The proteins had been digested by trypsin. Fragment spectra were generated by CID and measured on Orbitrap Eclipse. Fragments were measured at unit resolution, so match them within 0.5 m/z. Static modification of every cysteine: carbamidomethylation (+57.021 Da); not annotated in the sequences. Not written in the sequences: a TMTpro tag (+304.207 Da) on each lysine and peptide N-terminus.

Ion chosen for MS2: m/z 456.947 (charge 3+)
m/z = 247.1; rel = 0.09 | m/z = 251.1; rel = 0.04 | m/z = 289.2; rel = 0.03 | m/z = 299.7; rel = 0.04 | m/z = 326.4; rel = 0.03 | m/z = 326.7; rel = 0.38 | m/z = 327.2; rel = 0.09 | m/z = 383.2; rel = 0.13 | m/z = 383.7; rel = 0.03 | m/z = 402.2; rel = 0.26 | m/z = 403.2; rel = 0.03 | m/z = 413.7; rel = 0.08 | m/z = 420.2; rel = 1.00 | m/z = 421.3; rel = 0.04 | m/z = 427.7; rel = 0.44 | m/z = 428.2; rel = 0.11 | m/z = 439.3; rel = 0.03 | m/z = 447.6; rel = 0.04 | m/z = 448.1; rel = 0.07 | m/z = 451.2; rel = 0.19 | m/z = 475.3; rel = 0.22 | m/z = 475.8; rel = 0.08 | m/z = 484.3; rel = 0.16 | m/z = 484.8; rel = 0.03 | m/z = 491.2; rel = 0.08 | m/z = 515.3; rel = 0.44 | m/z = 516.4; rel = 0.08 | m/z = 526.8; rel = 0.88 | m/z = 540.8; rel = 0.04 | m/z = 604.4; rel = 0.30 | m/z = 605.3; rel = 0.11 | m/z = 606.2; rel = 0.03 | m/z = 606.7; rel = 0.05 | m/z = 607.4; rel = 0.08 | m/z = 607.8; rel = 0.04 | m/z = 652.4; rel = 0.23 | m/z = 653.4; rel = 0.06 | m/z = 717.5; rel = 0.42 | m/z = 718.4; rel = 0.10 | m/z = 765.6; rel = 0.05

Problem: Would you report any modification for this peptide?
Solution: Modifications to report: none.

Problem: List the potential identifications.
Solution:
* DALLHLLNR (prob. 0.99)

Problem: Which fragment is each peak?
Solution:
| m/z | ion |
|---|---|
| 420.2 | b1 |
| 427.7 | b5++ |
| 515.3 | y4 |
| 717.5 | b4 |
| 326.7 | y5++ |
| 604.4 | b3 |
| 402.2 | y3 |
| 652.4 | y5 |
| 475.3 | y8++ or b6-H2O++ |
| 451.2 | parent-H2O+++ |
| 484.3 | b6++ |
| 383.2 | y6++ |
| 605.3 | b3 M+1 |
| 718.4 | b4 M+1 |
| 491.2 | b2 |
| 516.4 | y4 M+1 |
| 653.4 | y5 M+1 |
| 765.6 | y6 |
| 421.3 | b1 M+1 |
| 540.8 | b7++ |
| 403.2 | y3 M+1 |
| 289.2 | y2 |

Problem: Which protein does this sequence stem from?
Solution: AAA+ ATPase domain-containing protein (KY5_5107c, A0A291QFB1), residues 323 to 331 (shared; other genes: 1).

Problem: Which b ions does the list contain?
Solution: b1, b2, b3, b4, b5, b6 and b7.

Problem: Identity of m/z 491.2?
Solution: The peak at m/z 491.2 is b2: the first 2 residues (DA), charge 1+.